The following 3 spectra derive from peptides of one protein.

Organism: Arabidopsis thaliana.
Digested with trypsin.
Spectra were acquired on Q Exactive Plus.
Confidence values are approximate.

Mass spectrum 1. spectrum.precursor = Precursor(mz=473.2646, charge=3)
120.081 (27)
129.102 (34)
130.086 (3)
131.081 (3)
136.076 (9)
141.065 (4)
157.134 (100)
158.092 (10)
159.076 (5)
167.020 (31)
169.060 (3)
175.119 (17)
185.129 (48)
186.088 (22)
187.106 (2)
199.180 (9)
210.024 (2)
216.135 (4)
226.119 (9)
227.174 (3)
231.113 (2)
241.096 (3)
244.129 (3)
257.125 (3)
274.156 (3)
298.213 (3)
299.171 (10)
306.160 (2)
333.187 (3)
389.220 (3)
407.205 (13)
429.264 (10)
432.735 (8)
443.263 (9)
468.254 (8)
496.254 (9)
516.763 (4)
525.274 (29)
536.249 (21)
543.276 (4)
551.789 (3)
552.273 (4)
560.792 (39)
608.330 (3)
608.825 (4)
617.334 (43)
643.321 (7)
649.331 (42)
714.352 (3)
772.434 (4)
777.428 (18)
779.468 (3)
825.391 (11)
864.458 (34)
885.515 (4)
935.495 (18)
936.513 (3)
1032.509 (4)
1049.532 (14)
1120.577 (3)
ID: ALLANASKLETMR
Conf.: 99%
Not ruled out: nothing close
Peak labels: 175.119 -> y1, 306.160 -> y2, 407.205 -> y3, 536.249 -> y4, 649.331 -> y5, 777.428 -> y6, 389.220 -> y6(2+), 864.458 -> y7, 432.735 -> y7(2+), 935.495 -> y8, 468.254 -> y8(2+), 1049.532 -> y9, 525.274 -> y9(2+), 1120.577 -> y10, 560.792 -> y10(2+), 617.334 -> y11(2+), 185.129 -> b2, 298.213 -> b3, 158.092 -> y1-NH3, 1032.509 -> y9-NH3, 516.763 -> y9-NH3(2+), 551.789 -> y10-H2O(2+), 552.273 -> y10-NH3(2+), 608.330 -> y11-H2O(2+), 608.825 -> y11-NH3(2+), 157.134 -> a2, 131.081 -> internal AS-CO, 141.065 -> internal AS-H2O, 159.076 -> internal AS, 186.088 -> internal AN, 199.180 -> internal LL-CO, 216.135 -> internal SK, 227.174 -> internal LL, 257.125 -> internal ANA, 299.171 -> internal LAN

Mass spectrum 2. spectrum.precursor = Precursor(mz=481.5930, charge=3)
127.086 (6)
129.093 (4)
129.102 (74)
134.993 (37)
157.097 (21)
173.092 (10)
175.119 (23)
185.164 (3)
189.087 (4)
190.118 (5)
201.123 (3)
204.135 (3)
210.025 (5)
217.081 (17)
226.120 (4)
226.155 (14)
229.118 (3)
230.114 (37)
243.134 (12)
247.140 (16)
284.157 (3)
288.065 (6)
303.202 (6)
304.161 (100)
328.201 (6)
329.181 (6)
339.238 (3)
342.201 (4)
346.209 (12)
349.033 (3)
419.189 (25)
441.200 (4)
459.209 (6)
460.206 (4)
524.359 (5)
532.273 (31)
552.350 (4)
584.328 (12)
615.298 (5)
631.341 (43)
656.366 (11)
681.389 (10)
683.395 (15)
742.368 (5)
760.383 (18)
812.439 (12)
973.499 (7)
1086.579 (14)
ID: MPKLNVEVIDER
Conf.: 99%
Not ruled out: nothing close
Peak labels: 175.119 -> y1, 304.161 -> y2, 419.189 -> y3, 532.273 -> y4, 631.341 -> y5, 760.383 -> y6, 973.499 -> y8, 1086.579 -> y9, 656.366 -> y11(2+), 584.328 -> b5, 683.395 -> b6, 342.201 -> b6(2+), 812.439 -> b7, 742.368 -> y6-H2O, 201.123 -> internal VE-CO, 226.155 -> internal PK, 229.118 -> internal VE, 339.238 -> internal PKL, 552.350 -> internal PKLNV, 681.389 -> internal PKLNVE

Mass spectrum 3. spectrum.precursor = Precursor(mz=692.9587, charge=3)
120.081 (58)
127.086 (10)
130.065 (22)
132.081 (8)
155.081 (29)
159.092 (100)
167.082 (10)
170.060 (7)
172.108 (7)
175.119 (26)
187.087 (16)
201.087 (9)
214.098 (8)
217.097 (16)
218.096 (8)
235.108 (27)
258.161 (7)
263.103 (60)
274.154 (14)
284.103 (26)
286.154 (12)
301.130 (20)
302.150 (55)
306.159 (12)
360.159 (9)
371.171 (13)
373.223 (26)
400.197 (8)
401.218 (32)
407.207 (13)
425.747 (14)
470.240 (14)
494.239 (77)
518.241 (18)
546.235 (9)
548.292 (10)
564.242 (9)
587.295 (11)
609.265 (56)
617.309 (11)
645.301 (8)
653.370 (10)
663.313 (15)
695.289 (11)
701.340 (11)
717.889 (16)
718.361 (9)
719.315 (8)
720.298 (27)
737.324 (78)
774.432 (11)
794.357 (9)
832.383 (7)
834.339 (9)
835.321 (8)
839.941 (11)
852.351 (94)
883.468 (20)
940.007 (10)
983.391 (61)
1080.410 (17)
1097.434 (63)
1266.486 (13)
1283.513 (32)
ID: FDMPGFVWNMDQDSTMR
Conf.: 99%
Not ruled out: nothing close
Peak labels: 175.119 -> y1, 306.159 -> y2, 407.207 -> y3, 494.239 -> y4, 609.265 -> y5, 737.324 -> y6, 852.351 -> y7, 983.391 -> y8, 1097.434 -> y9, 1283.513 -> y10, 263.103 -> b2, 695.289 -> b6, 794.357 -> b7, 719.315 -> y6-H2O, 720.298 -> y6-NH3, 360.159 -> y6-H2O(2+), 834.339 -> y7-H2O, 835.321 -> y7-NH3, 1080.410 -> y9-NH3, 1266.486 -> y10-NH3, 235.108 -> a2, 127.086 -> internal PG-CO, 155.081 -> internal PG, 258.161 -> internal VW-CO, 286.154 -> internal VW, 301.130 -> internal WN, 302.150 -> internal PGF, 400.197 -> internal VWN, 401.218 -> internal PGFV, 587.295 -> internal PGFVW, 701.340 -> internal PGFVWN, 120.081 -> imm(F), 159.092 -> imm(W)

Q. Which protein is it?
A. Protein TRANSPORT INHIBITOR RESPONSE 1 (TIR1, Q570C0).

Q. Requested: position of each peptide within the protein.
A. ALLANASKLETMR (497-509), MPKLNVEVIDER (530-541), FDMPGFVWNMDQDSTMR (567-583).

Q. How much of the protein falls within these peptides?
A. covered=42; length=594 residues; coverage=7%